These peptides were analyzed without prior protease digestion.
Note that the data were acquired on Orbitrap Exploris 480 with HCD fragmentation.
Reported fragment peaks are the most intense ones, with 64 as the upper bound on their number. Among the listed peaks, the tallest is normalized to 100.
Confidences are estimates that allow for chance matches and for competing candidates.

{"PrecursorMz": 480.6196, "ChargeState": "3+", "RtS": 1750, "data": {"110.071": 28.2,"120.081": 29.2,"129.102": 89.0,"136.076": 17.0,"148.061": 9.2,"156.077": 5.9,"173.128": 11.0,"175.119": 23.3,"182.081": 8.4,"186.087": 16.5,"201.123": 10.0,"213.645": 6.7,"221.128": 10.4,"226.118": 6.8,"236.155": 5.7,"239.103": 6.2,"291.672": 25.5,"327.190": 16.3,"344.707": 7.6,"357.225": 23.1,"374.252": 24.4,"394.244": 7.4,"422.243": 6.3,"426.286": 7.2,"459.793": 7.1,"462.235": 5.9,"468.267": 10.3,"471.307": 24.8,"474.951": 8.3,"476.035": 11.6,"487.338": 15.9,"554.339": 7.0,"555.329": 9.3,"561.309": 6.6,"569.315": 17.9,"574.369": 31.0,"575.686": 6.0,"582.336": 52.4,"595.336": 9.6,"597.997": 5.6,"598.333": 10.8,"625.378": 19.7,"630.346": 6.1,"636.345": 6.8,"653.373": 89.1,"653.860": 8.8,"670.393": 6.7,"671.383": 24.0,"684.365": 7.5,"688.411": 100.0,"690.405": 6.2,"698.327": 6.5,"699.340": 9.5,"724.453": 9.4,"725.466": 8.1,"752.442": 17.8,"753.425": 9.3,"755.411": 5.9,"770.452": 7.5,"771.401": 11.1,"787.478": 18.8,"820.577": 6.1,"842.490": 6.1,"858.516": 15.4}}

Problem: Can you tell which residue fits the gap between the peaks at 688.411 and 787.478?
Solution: Measured gap 99.067 versus residue mass 99.068: a match to valine (V).

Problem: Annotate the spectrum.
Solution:
688.411	y_6
653.373	b_6
582.336	b_5
574.369	y_5
291.672	b_5(2+)
374.252	y_3
671.383	y_6-17
175.119	y_1
357.225	b_3
625.378	a_6
787.478	y_7
752.442	b_7
327.190	b_6(2+)
487.338	y_4
858.516	y_8
173.128	internal-LS-28
201.123	internal-LS
344.707	y_6(2+)
770.452	y_7-17
394.244	y_7(2+)
554.339	a_5
226.118	internal-PQ
636.345	b_6-17

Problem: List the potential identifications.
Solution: RLSPQAVNSIAKR (99%)

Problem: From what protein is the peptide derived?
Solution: Sorcin (SRI, P30626, Homo sapiens), residues 135 to 147.

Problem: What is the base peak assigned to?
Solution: Ion y_6 is the peak at m/z 688.411: the last 6 residues (NSIAKR), charge 1+.

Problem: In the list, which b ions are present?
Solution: b3, b5, b6 and b7.